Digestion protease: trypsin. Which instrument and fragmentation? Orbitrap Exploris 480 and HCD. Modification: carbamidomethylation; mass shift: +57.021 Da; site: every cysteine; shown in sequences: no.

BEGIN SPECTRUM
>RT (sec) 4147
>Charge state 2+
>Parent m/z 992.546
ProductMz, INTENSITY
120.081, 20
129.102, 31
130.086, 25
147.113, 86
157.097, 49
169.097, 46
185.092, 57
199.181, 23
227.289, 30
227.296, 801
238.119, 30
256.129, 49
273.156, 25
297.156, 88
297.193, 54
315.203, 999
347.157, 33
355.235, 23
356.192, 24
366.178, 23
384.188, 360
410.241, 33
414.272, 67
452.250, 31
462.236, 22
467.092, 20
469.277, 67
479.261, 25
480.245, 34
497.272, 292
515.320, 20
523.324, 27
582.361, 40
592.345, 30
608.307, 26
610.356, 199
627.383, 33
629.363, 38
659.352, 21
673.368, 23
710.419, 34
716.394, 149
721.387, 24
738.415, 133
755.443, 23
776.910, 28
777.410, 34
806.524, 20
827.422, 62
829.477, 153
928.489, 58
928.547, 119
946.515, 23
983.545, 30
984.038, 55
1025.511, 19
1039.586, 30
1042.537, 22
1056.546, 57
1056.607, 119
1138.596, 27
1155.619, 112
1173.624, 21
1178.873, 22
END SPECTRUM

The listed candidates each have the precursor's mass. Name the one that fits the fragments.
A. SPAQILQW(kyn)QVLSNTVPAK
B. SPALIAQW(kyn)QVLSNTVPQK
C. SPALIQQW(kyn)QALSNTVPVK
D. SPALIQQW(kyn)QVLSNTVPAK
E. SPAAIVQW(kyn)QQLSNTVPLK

SPAQILQW(kyn)QVLSNTVPAK, labeled A. The b and y ions that match come to 18 for A, 4 for B, 9 for C, 16 for D and 5 for E.

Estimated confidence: 0.90
Peak assignments:
129.10  y1-H2O
130.09  y1-NH3
147.11  y1
157.10  a2
169.10  internal PA
185.09  b2
238.12  b3-H2O
256.13  b3
297.16  internal PAQ
297.19  y3-H2O
315.20  y3
355.24  internal QIL
356.19  a4
366.18  b4-H2O
384.19  b4
410.24  internal PAQI
414.27  y4
469.28  a5
479.26  b5-H2O
480.25  b5-NH3
497.27  b5
515.32  y5
523.32  internal PAQIL
582.36  a6
592.35  b6-H2O
610.36  b6
629.36  y6
710.42  a7
716.39  y7
721.39  b7-NH3
738.42  b7
829.48  y8
928.49  b8
928.55  y9
983.55  p-H2O²⁺
984.04  p-NH3²⁺
1039.59  y10-NH3
1056.55  b9
1056.61  y10
1138.60  b10-NH3
1155.62  b10